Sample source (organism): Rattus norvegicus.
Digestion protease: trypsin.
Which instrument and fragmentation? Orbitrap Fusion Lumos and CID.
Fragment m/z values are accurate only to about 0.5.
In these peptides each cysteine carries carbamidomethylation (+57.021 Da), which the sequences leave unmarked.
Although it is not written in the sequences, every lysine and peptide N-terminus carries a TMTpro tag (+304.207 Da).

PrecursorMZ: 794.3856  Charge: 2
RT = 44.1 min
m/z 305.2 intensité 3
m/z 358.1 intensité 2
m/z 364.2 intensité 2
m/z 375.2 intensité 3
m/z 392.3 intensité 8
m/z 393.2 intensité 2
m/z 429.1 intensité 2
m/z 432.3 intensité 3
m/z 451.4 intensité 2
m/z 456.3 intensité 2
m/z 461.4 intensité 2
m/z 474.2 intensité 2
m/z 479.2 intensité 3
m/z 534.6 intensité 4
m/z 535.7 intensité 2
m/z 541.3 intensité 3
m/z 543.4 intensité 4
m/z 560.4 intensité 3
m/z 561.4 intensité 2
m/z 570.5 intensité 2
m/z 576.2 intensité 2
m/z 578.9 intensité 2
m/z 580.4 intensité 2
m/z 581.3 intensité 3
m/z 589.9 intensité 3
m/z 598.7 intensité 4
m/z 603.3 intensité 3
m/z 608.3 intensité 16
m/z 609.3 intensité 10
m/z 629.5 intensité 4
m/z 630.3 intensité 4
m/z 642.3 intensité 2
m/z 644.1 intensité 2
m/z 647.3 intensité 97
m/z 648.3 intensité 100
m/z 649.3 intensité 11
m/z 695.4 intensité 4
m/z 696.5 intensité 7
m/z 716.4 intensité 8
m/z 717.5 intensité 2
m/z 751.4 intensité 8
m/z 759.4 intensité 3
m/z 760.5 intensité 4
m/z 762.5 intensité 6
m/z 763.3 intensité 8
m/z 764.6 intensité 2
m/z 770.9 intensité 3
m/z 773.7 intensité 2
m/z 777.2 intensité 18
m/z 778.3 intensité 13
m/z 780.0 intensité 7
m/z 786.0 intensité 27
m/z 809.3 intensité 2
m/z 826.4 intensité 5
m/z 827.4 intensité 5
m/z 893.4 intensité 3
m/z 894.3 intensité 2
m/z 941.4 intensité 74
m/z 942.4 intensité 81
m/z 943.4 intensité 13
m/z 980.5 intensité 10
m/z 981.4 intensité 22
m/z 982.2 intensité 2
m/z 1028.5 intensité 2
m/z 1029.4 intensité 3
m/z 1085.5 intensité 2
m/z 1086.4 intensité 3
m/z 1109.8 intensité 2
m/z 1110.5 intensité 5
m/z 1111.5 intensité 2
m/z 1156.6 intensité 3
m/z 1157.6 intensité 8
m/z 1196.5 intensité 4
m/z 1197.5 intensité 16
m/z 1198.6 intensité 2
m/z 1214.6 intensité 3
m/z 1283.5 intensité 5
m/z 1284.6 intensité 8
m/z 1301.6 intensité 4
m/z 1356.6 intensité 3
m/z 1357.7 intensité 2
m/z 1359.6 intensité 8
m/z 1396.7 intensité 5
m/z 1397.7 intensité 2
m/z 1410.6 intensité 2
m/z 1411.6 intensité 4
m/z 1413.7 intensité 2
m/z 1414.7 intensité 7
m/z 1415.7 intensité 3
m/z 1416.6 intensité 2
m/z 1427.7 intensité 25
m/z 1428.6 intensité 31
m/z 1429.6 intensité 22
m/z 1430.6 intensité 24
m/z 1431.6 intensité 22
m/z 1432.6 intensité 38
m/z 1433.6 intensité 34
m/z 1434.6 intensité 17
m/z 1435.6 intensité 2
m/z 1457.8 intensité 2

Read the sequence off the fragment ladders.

Converting the precursor at m/z 794.3856 (2+) to neutral mass gives 1586.757 Da.

The y-ion series, read from the C-terminus, with a start of 19.018 (water plus a proton):
y ion 375.2: +356.2 = a gap (residues unknown)
y ion 432.3: +57.1 = G
y ion 560.4: +128.1 = a gap that fits Q, or A + G (order open)
y ion 647.3: +86.9 = S
y ion 762.5: +115.2 = D
y ion 893.4: +130.9 = M
y ion 980.5: +87.1 = S
y ion 1196.5: +216.0 = a gap that fits D + T, or E + S (order open)
Spacing between the final y ion and MH+: 391.3 = S with the terminal +304.21

b series | from N-terminus | start H+ (1.007):
b1 392.3: +391.3 = S with the terminal +304.21
b2 479.2: +86.9 = S
b3 608.3: +129.1 = E
b4 695.4: +87.1 = S
b5 826.4: +131.0 = M
b6 941.4: +115.0 = D
b7 1028.5: +87.1 = S
b8 1085.5: +57.0 = G
b9 1156.6: +71.1 = A
b ion 1413.7: +257.1 = a gap that fits A + W, or C(+57.02) + P, or E + Q, or R + T (order open)
How far from the last b ion to MH+ minus water? 156.1 = R

From b 1413.7, y 375.2 and the neutral mass: 200.1 = a gap that fits A + E, or L/I + S, or T + V (order open)

So far the sequence reads SSESMDSGAG{200.1}R, with masses in place of the unread parts.

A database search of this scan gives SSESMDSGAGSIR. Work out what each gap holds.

200.1: SI, 200.116 by calculation
Its calculated mass is 1586.753 Da, and the precursor gives 1586.757.

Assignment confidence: 99%
Fragment matches: 375.2 = y3 | 432.3 = y4 | 560.4 = y6 | 647.3 = y7 | 762.5 = y8 | 893.4 = y9 | 980.5 = y10 | 1196.5 = y12 | 392.3 = b1 | 479.2 = b2 | 608.3 = b3 | 695.4 = b4 | 826.4 = b5 | 941.4 = b6 | 1028.5 = b7 | 1085.5 = b8 | 1156.6 = b9 | 1413.7 = b12 | 461.4 = b2-H2O | 364.2 = a1 | 580.4 = a3 | 393.2 = b1 iso1 | 894.3 = y9 iso1